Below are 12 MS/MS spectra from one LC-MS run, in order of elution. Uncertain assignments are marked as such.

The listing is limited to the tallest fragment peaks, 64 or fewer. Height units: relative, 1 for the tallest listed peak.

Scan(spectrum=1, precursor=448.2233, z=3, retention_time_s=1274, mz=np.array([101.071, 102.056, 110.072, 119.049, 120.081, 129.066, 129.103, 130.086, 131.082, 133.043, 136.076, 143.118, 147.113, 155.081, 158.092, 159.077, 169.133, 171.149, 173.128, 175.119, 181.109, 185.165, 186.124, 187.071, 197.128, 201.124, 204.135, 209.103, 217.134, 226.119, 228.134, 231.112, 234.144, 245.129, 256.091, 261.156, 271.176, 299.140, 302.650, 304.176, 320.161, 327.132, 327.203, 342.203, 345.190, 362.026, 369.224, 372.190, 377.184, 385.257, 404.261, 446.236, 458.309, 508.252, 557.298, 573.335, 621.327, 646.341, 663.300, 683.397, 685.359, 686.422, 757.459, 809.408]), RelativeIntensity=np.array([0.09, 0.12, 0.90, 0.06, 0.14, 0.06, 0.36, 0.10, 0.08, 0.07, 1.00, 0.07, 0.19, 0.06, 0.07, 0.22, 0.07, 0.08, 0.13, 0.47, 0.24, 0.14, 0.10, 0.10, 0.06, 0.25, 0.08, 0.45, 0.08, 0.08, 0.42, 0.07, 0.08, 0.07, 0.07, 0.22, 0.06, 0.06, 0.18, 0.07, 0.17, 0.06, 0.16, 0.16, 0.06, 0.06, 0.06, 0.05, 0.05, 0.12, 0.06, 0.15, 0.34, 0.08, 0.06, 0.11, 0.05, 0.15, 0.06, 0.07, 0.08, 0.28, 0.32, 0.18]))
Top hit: INVYYNEGQGGK selected as M+1
Assignment confidence: 90%
Calculated mass: 1340.6361 Da
Cleavages seen: 6 of 11
Taxon: Echinococcus multilocularis
Matched peaks: 101.071: immonium Q, 102.056: immonium E, 129.103: y(1)-H2O, 130.086: y(1)-NH3, 131.082: y(3)++, 136.076: immonium Y, 147.113: y(1), 186.124: y(2)-H2O, 204.135: y(2), 228.134: b(2), 261.156: y(3), 327.203: b(3), 372.190: y(4)-NH3, 377.184: int(NVY), 446.236: y(5)

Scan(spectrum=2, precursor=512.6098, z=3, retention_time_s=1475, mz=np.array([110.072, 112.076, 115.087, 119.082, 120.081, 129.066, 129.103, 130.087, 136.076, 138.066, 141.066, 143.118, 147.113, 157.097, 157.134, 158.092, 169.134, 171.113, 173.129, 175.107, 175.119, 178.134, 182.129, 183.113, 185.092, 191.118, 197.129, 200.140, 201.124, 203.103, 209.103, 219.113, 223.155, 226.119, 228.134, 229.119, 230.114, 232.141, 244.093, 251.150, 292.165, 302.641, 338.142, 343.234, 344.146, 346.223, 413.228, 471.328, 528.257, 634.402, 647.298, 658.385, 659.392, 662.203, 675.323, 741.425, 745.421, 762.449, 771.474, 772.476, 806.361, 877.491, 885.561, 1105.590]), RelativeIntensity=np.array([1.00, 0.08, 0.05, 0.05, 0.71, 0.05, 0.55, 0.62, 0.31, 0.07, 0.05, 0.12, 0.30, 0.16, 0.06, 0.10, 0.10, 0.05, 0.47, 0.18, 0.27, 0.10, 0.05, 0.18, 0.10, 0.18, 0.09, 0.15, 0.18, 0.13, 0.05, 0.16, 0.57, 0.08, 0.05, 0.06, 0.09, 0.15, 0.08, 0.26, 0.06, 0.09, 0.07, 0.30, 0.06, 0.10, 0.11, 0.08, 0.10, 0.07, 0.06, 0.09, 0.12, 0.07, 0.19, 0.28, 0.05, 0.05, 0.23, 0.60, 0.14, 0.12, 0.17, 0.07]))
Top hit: TTQVDLDQYKPVK selected as M+1
Assignment confidence: 99%
Calculated mass: 1533.8039 Da
Cleavages seen: 6 of 12
Taxon: Echinococcus multilocularis
Matched peaks: 129.103: y(1)-H2O, 130.087: y(1)-NH3, 136.076: immonium Y, 147.113: y(1), 175.107: a(2), 185.092: b(2)-H2O, 203.103: b(2), 343.234: y(3), 344.146: int(DLD), 471.328: y(4), 745.421: y(6)-NH3, 762.449: y(6), 1105.590: y(9)

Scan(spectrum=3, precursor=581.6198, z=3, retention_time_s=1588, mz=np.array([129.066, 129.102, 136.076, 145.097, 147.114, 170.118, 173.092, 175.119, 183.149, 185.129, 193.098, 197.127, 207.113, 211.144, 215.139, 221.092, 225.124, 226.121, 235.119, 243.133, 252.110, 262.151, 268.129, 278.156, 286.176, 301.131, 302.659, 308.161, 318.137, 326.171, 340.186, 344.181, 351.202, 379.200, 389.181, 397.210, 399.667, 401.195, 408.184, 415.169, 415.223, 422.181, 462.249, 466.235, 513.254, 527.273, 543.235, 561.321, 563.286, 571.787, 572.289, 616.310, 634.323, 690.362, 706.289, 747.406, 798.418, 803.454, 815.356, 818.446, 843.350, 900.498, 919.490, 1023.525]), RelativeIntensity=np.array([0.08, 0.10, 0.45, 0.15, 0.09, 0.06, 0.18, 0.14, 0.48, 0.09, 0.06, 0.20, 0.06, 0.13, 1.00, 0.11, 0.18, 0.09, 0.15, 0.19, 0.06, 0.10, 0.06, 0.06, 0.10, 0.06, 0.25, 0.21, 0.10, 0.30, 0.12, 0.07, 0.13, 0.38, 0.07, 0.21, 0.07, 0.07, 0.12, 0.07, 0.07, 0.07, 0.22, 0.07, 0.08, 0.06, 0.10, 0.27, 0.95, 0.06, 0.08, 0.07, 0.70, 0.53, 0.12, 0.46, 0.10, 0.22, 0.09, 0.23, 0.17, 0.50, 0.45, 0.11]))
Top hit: YGAHNYHPIEVALCR
Assignment confidence: 99%
Calculated mass: 1741.8359 Da
Mass error: +1.0 ppm
Cleavages seen: 9 of 14
Taxon: Echinococcus multilocularis
Matched peaks: 136.076: immonium Y, 175.119: y(1), 193.098: a(2), 221.092: b(2), 340.186: int(PIE), 422.181: b(7)++, 462.249: y(4), 543.235: b(5), 561.321: y(5), 690.362: y(6), 706.289: b(6), 803.454: y(7), 815.356: a(7), 843.350: b(7), 900.498: y(8)

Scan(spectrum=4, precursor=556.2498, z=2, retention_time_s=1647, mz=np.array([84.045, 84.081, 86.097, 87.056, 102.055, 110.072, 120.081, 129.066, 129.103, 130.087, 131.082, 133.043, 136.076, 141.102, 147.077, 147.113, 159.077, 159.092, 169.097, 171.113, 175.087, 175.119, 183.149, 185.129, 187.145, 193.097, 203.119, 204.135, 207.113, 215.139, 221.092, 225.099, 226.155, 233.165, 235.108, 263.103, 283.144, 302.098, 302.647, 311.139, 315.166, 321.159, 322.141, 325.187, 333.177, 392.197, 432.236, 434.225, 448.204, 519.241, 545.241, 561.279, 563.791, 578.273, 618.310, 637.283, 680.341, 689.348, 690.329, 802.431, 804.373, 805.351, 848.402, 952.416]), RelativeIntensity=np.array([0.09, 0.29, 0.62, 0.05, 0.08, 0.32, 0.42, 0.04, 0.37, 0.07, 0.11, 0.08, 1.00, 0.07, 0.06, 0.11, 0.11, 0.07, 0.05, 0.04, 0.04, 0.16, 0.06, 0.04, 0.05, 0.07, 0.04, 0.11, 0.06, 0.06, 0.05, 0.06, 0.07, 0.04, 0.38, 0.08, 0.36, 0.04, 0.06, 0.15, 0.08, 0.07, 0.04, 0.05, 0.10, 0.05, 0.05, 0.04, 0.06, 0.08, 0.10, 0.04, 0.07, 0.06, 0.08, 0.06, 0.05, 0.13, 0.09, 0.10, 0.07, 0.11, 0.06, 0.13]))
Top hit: DFADDLTEGK selected as M+1
Assignment confidence: 70%
Matched peaks: 84.045: immonium E-H2O, 84.081: immonium K-NH3, 86.097: immonium L/I, 102.055: immonium E, 120.081: immonium F, 129.103: y(1)-H2O, 130.087: y(1)-NH3, 147.113: y(1), 204.135: y(2), 235.108: a(2), 263.103: b(2), 302.098: int(ADD), 315.166: y(3)-H2O, 333.177: y(3), 434.225: y(4), 848.402: y(8)

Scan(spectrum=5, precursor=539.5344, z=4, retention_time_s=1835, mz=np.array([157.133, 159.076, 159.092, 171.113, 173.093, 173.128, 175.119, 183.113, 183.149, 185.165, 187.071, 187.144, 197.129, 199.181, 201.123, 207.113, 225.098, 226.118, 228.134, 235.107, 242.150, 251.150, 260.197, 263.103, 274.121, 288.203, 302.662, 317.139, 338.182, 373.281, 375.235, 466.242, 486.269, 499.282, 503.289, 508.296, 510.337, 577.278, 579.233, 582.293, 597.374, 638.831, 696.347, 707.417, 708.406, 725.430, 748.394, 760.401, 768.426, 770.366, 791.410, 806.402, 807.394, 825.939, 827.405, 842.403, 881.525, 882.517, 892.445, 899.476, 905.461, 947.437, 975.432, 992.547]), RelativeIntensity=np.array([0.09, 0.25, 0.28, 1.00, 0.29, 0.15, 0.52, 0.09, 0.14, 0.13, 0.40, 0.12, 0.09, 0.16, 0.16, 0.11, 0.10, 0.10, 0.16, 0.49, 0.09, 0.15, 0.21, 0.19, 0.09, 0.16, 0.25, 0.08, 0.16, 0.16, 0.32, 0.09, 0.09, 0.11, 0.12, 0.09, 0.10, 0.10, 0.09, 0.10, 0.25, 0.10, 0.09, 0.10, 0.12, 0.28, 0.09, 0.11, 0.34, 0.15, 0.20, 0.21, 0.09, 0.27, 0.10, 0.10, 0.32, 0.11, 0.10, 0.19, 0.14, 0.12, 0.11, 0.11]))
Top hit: AVADFDC[+57.0215]RPIQGVQSHLLK selected as M+1
Assignment confidence: 99%
Calculated mass: 2153.1052 Da
Cleavages seen: 11 of 18
Matched peaks: 171.113: b(2), 187.144: y(3)++, 242.150: b(3), 260.197: y(2), 338.182: int(SHL), 373.281: y(3), 466.242: int(QSHL), 510.337: y(4), 579.233: int(FDC[+57.0215]R), 597.374: y(5), 707.417: y(6)-H2O, 708.406: y(6)-NH3, 725.430: y(6), 768.426: y(13)++, 770.366: b(14)-H2O++, 825.939: y(14)++, 881.525: y(8), 899.476: y(15)++, 992.547: y(9)-NH3

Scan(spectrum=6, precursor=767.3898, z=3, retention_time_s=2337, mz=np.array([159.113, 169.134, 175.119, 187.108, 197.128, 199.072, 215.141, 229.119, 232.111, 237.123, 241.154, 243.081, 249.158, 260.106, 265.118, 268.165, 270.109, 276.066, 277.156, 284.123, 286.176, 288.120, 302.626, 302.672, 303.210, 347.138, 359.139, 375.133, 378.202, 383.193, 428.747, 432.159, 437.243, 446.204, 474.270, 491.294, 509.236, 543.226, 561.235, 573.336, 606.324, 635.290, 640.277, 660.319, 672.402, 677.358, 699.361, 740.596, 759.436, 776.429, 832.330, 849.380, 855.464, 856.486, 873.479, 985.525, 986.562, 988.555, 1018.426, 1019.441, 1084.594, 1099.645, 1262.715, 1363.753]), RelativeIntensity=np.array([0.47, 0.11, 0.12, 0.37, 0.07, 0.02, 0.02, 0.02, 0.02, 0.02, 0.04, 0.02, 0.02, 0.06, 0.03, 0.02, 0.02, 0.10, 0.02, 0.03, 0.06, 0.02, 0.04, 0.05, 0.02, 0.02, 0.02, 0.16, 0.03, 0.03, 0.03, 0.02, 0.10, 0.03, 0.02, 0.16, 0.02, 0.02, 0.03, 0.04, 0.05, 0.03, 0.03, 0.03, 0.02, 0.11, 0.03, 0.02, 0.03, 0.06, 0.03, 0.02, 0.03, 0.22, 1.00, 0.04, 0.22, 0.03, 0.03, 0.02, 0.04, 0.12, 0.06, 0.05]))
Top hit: SVVC[+57.0215]DVGSMTYLLPVADTSKR selected as M+2
Assignment confidence: 99%
Calculated mass: 2297.1396 Da
Cleavages seen: 15 of 20
Taxon: Echinococcus multilocularis
Matched peaks: 159.113: a(2), 169.134: int(PV-CO), 175.119: y(1), 187.108: b(2), 197.128: int(PV), 232.111: int(VC[+57.0215]-CO), 237.123: int(TY-CO), 249.158: int(YL-CO), 260.106: int(VC[+57.0215]), 265.118: int(TY), 268.165: b(3)-H2O, 270.109: int(ADT-H2O), 276.066: int(C[+57.0215]D), 277.156: int(YL), 286.176: b(3), 288.120: int(ADT), 303.210: y(2), 375.133: int(VC[+57.0215]D), 378.202: int(TYL), 383.193: int(PVAD), 437.243: y(8)++, 446.204: b(4), 474.270: y(4)-NH3, 491.294: y(4), 543.226: b(5)-H2O, 561.235: b(5), 606.324: y(5), 677.358: y(6), 776.429: y(7), 855.464: y(8)-H2O, 873.479: y(8), 986.562: y(9), 1018.426: b(10)-H2O, 1099.645: y(10), 1262.715: y(11), 1363.753: y(12)

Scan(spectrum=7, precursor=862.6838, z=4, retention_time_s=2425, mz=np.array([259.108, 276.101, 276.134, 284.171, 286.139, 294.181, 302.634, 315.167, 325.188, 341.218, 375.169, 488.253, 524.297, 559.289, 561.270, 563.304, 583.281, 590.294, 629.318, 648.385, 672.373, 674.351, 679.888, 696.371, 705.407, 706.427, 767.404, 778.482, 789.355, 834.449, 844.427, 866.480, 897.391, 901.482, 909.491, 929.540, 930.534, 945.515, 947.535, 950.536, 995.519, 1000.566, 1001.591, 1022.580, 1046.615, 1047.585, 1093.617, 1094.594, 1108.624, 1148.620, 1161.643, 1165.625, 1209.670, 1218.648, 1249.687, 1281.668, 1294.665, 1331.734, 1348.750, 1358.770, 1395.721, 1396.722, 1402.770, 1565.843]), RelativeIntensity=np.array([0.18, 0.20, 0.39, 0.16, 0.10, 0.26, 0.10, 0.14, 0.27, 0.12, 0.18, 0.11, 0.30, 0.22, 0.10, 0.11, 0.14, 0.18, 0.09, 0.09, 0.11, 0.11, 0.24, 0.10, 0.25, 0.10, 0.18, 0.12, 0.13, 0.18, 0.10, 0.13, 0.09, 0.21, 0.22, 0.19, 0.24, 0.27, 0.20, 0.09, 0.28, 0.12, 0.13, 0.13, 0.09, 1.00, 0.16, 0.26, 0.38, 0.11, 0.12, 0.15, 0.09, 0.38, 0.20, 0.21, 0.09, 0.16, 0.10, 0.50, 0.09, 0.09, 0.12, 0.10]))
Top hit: VQITC[+57.0215]EERPDGYEFSYIPTLPGDYKINIK selected as M+2
Assignment confidence: 60%
Matched peaks: 341.218: b(3), 375.169: int(ITC[+57.0215]), 524.297: y(9)++, 561.270: int(PGDYK), 674.351: int(PGDYKI), 679.888: y(12)++, 778.482: y(6), 789.355: b(13)++, 897.391: b(15)-H2O++, 950.536: y(8), 1047.585: y(9), 1358.770: y(12)

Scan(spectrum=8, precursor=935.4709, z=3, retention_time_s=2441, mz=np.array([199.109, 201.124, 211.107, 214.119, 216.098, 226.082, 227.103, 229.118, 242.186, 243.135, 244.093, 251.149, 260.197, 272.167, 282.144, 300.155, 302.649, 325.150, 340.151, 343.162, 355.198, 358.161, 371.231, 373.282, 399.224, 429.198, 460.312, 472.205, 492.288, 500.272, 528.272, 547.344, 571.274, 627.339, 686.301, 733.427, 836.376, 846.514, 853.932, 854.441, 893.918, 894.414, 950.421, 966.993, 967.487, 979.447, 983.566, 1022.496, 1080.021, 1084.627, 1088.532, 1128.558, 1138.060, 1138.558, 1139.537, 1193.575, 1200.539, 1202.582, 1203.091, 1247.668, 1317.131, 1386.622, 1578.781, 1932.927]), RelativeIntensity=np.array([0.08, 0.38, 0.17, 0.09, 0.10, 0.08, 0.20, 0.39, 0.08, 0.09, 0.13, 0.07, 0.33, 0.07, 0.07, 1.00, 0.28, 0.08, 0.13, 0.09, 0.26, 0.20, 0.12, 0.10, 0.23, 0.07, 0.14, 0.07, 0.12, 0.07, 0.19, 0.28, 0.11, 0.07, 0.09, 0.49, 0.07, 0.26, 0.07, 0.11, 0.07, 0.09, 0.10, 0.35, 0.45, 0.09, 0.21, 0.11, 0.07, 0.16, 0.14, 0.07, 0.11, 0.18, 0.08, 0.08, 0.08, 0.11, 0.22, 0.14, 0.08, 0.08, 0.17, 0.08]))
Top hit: GIEVEVNEPEKSEDYTHLWSSILK selected as M+2
Assignment confidence: 98%
Calculated mass: 2801.3760 Da
Cleavages seen: 17 of 23
Taxon: Echinococcus multilocularis
Matched peaks: 199.109: int(EP-CO), 201.124: int(SI), 211.107: int(EV-H2O), 214.119: int(VN), 216.098: int(NE-CO), 226.082: int(NE-H2O), 227.103: int(EP), 229.118: int(EV), 242.186: y(2)-H2O, 243.135: int(IE), 244.093: int(NE), 251.149: int(HL), 260.197: y(2), 282.144: b(3)-H2O, 300.155: b(3), 325.150: int(EVN-H2O), 340.151: int(EVE-H2O), 343.162: int(EVN), 355.198: int(PEK), 358.161: int(EVE), 371.231: a(4), 373.282: y(3), 399.224: b(4), 460.312: y(4), 472.205: int(EVNE), 492.288: y(8)++, 500.272: a(5), 528.272: b(5), 547.344: y(5), 571.274: int(PEKSE), 627.339: b(6), 686.301: int(PEKSED), 733.427: y(6), 846.514: y(7), 853.932: y(14)++, 854.441: y(14)++ isotope, 966.993: y(16)++, 967.487: b(9), 983.566: y(8), 1022.496: y(17)-H2O++, 1080.021: y(18)-NH3++, 1084.627: y(9), 1088.532: y(18)++, 1138.060: y(19)++, 1138.558: y(19)++ isotope, 1193.575: y(20)-H2O++, 1202.582: y(20)++, 1203.091: y(20)++ isotope, 1247.668: y(10), 1578.781: y(13)

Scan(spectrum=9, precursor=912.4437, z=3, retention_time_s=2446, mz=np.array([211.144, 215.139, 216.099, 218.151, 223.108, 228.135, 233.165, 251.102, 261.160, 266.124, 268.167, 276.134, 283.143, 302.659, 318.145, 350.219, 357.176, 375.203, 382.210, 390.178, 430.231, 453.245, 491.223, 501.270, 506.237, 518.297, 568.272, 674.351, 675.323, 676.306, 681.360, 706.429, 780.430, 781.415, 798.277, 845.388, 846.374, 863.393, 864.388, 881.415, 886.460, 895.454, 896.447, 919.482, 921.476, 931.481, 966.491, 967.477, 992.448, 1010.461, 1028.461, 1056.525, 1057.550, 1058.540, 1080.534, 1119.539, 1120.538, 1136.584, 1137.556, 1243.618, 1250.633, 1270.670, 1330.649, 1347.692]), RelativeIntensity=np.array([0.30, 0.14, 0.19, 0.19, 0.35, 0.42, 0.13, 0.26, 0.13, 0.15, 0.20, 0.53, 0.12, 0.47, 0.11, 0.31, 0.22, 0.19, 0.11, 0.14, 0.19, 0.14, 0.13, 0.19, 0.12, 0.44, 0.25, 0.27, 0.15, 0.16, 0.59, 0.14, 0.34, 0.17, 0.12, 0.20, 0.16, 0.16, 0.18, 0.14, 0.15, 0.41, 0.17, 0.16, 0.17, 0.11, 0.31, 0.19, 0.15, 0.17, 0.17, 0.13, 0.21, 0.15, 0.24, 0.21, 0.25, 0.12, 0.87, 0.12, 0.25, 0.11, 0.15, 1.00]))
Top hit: FQNTTTSTFLNMPIGNADVYGNTVK selected as M+2
Assignment confidence: 65%
Other candidates: FQNTTTSTFLN[+0.9840]MPIGNADVYGNTVK selected as M+1 (30%)
Either deamidation, or the instrument picked a heavier isotope.
Taxon: Echinococcus multilocularis
Matched peaks for the leading candidate: 211.144: int(PI), 216.099: int(NT), 228.135: int(LN), 233.165: int(FL-CO), 261.160: int(FL), 268.167: int(PIG), 276.134: b(2), 375.203: int(FLN), 382.210: int(PIGN), 390.178: b(3), 453.245: int(PIGNA), 491.223: b(4), 501.270: y(5)-NH3, 518.297: y(5), 568.272: int(PIGNAD), 674.351: y(13)++, 681.360: y(6), 780.430: y(7), 863.393: b(8)-H2O, 895.454: y(8), 966.491: y(9), 1010.461: b(9)-H2O, 1028.461: b(9), 1080.534: y(10), 1119.539: y(11)-H2O, 1120.538: y(11)-NH3, 1137.556: y(11), 1250.633: y(12), 1347.692: y(13)

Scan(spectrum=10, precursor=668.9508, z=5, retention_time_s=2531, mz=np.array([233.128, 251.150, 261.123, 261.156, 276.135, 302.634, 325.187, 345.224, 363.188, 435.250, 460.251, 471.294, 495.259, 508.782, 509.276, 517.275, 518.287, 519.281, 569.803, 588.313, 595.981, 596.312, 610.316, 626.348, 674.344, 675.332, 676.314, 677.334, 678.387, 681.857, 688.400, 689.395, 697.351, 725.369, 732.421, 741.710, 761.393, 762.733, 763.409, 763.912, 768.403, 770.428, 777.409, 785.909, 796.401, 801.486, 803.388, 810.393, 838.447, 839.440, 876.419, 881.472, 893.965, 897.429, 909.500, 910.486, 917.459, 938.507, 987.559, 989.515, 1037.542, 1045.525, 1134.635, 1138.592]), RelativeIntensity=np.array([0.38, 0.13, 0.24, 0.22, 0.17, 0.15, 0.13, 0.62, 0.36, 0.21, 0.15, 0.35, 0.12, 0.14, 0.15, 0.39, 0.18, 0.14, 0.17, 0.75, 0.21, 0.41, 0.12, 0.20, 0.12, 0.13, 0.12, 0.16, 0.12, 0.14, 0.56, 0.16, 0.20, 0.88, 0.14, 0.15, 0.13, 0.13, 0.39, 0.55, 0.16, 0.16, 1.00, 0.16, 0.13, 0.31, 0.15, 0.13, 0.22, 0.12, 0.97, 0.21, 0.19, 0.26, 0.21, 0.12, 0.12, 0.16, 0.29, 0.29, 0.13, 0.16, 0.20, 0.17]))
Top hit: SIFRQEDLKDALHPYFQLTQAIHAGDLGR selected as M+1
Assignment confidence: 99%
Calculated mass: 3338.7160 Da
Cleavages seen: 16 of 28
Taxon: Echinococcus multilocularis
Matched peaks: 233.128: int(PY-CO), 251.150: int(LH), 261.123: int(PY), 276.135: int(FQ), 345.224: y(3), 363.188: y(7)++, 460.251: y(4), 495.259: b(8)++, 517.275: y(5), 519.281: y(10)++, 569.803: y(11)++, 588.313: y(6), 596.312: y(16)+++, 626.348: y(12)++, 681.857: y(13)-NH3++, 725.369: y(7), 741.710: y(20)+++, 761.393: b(6), 763.912: y(14)++, 768.403: b(19)+++, 777.409: b(13)++, 838.447: y(8), 876.419: b(7), 893.965: y(16)++, 909.500: y(9), 989.515: b(8), 1037.542: y(10), 1138.592: y(11)

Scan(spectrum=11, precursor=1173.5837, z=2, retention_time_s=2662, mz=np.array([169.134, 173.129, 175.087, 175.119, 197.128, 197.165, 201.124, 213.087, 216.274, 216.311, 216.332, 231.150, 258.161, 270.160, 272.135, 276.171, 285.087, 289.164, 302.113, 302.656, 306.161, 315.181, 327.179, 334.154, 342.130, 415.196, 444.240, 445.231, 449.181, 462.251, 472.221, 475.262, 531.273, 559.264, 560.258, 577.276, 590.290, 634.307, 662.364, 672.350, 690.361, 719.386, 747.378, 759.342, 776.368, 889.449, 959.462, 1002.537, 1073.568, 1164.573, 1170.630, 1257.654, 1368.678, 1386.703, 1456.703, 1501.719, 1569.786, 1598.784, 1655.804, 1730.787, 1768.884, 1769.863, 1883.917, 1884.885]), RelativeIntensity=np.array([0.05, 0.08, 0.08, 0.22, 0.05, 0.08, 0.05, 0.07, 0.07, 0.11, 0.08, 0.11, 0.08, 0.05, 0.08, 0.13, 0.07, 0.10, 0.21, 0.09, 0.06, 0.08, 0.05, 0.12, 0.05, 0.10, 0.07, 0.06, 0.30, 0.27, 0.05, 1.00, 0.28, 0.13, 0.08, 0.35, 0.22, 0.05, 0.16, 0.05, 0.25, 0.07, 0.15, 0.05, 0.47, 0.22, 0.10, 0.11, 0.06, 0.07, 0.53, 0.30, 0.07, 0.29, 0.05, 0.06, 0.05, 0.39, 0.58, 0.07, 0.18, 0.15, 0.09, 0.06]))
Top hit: KFWDLGPDESPALIWDSVNR selected as M+1
Assignment confidence: 99%
Calculated mass: 2344.1488 Da
Cleavages seen: 17 of 19
Taxon: Echinococcus multilocularis
Matched peaks: 175.119: y(1), 213.087: int(PD), 258.161: b(2)-H2O, 272.135: y(2)-NH3, 276.171: b(2), 289.164: y(2), 302.113: int(WD), 306.161: int(FW-CO), 334.154: int(FW), 342.130: int(PDE), 415.196: int(WDL), 444.240: b(3)-H2O, 449.181: int(FWD), 462.251: b(3), 472.221: int(WDLG), 475.262: y(4), 559.264: b(4)-H2O, 577.276: b(4), 590.290: y(5), 662.364: a(5), 672.350: b(5)-H2O, 690.361: b(5), 719.386: a(6), 747.378: b(6), 759.342: y(6)-NH3, 776.368: y(6), 889.449: y(7), 959.462: b(8), 1002.537: y(8), 1073.568: y(9), 1164.573: precursor-NH3++, 1170.630: y(10), 1257.654: y(11), 1368.678: y(12)-H2O, 1386.703: y(12), 1456.703: b(13), 1501.719: y(13), 1569.786: b(14), 1598.784: y(14), 1655.804: y(15), 1768.884: y(16), 1883.917: y(17)

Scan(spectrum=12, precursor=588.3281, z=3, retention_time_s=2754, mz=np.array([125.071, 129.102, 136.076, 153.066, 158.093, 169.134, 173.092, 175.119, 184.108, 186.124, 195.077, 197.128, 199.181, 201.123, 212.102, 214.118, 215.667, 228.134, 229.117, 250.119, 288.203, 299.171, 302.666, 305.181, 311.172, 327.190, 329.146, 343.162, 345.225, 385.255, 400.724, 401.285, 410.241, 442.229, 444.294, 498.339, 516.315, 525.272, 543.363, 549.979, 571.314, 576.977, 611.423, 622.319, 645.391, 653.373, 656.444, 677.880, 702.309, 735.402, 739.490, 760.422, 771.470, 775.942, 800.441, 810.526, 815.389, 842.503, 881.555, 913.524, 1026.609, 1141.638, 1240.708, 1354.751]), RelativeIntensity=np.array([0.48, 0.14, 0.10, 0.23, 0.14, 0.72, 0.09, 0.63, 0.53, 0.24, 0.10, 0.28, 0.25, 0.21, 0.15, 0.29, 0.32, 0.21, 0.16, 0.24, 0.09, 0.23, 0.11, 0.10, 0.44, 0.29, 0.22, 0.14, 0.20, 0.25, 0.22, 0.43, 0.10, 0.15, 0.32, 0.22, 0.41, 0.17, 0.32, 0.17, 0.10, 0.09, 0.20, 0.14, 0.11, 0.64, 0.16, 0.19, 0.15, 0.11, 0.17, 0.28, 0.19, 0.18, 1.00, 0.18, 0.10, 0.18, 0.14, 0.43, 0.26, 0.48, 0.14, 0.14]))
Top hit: NPPVNVDLIFHDLIR selected as M+1
Assignment confidence: 99%
Calculated mass: 1760.9574 Da
Cleavages seen: 13 of 14
Taxon: Echinococcus multilocularis
Matched peaks: 158.093: y(1)-NH3, 169.134: int(PV-CO), 175.119: y(1), 184.108: a(2), 186.124: int(VN-CO), 195.077: b(2)-NH3, 197.128: int(PV), 201.123: int(DL-CO), 212.102: b(2), 214.118: int(VN), 229.117: int(DL), 288.203: y(2), 311.172: int(PVN), 327.190: y(5)++, 329.146: int(NVD), 400.724: y(6)++, 401.285: y(3), 410.241: int(PVNV), 442.229: int(NVDL), 516.315: y(4), 549.979: y(14)+++, 622.319: int(PPVNVD), 653.373: y(5), 677.880: y(11)++, 775.942: y(13)++, 800.441: y(6), 913.524: y(7), 1026.609: y(8), 1141.638: y(9), 1240.708: y(10), 1354.751: y(11)

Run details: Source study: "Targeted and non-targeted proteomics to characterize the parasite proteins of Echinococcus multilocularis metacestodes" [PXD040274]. The sample comes from Echinococcus multilocularis. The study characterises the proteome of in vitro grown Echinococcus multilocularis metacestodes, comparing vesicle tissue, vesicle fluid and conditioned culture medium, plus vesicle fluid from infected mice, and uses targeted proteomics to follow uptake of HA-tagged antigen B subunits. Conditions of this sample: material: metacestode vesicle tissue; method: nanoLC C18, Q Exactive, data-dependent label-free. The protein sample was treated with trypsin for digestion. Ion dissociation was performed by HCD.